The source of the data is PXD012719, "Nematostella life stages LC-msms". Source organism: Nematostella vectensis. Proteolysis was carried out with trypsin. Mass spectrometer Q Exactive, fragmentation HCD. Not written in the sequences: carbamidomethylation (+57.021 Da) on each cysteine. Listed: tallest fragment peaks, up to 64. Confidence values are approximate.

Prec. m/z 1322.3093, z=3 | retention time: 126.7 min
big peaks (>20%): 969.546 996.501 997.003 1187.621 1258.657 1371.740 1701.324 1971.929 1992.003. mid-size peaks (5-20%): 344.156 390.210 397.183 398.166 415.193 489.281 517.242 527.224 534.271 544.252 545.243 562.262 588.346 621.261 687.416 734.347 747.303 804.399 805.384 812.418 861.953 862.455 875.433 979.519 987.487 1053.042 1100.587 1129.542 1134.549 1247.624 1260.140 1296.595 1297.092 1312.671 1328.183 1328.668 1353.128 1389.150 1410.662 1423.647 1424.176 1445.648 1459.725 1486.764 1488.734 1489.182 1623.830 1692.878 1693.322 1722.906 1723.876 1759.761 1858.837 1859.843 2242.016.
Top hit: none found
Neutral mass: 3963.906 Da